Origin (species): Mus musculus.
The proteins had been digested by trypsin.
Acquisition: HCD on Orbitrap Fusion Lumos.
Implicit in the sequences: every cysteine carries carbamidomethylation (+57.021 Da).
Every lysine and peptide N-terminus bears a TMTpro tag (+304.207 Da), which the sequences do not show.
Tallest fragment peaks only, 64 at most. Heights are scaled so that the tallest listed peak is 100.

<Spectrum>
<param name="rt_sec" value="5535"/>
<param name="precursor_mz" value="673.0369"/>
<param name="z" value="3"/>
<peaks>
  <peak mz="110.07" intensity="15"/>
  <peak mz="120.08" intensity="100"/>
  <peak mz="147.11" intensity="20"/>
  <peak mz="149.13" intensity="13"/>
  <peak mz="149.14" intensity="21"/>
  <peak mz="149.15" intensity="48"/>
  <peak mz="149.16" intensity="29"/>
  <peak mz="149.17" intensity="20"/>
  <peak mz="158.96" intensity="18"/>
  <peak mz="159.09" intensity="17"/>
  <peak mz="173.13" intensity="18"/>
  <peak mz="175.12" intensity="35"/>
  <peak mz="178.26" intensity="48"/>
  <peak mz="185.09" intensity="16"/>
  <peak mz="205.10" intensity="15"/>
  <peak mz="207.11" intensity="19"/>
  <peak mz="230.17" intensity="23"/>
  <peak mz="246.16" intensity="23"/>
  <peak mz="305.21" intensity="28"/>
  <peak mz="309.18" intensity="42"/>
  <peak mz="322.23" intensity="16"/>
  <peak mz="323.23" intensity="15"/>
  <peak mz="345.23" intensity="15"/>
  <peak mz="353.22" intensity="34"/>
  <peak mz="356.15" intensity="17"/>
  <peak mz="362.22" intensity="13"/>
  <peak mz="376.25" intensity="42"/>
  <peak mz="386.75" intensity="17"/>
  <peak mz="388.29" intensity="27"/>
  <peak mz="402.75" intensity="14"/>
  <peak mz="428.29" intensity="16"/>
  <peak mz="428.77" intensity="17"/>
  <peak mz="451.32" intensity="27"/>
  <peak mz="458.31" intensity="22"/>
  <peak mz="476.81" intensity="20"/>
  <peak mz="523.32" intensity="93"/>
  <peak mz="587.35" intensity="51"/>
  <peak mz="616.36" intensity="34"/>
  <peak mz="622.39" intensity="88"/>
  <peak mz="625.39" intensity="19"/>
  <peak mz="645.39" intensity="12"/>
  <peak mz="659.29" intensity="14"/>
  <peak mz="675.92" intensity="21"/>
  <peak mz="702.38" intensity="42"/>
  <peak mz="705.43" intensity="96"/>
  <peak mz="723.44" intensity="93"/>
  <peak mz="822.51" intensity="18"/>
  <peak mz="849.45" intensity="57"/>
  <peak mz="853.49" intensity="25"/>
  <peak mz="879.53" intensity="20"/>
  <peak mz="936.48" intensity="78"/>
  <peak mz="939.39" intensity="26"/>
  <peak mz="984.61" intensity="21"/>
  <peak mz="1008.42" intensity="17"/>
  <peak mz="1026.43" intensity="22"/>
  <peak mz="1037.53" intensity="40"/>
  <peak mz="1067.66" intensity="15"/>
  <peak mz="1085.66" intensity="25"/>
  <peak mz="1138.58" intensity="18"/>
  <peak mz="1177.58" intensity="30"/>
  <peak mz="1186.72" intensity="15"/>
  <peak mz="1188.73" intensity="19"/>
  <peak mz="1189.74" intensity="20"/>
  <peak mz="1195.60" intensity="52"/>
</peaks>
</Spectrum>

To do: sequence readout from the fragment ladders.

Precursor m/z 673.0369 at 3+ works out to 2016.089 Da neutral mass.

y series read C-terminus first; origin at water plus a proton (19.018):
y1 175.12: +156.10 = R
y2 246.16: +71.04 = A
y3 345.23: +99.07 = V
y4 458.31: +113.08 = L/I
y5 587.35: +129.04 = E
y6 702.38: +115.03 = D
y7 849.45: +147.07 = F
y8 936.48: +87.03 = S
y9 1037.53: +101.05 = T
y10 1138.58: +101.05 = T
y11 1195.60: +57.02 = G
From the last y ion to the intact peptide (MH+): 821.50 = a gap, not read here

b series read N-terminus first; origin at a proton (1.007):
b1 376.25: +375.24 = A with the terminal +304.21
b2 523.32: +147.07 = F
b3 622.39: +99.07 = V
b4 723.44: +101.05 = T
b5 822.51: +99.07 = V
b6 879.53: +57.02 = G

The peptide in the match is AFVTVGTTSFDELVAR, at 2016.085 Da by calculation. The steps do not tell L from I, so the letters chosen there are not shown by the ladders.

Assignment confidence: 99%
Annotated peaks: [(120.08, "imm(F)"), (175.12, "y1"), (246.16, "y2"), (305.21, "whole tag"), (345.23, "y3"), (376.25, "b1"), (458.31, "y4"), (523.32, "b2"), (587.35, "y5"), (622.39, "b3"), (702.38, "y6"), (705.43, "b4-18"), (723.44, "b4"), (822.51, "b5"), (849.45, "y7"), (879.53, "b6"), (936.48, "y8"), (1037.53, "y9"), (1138.58, "y10"), (1177.58, "y11-18"), (1195.60, "y11")]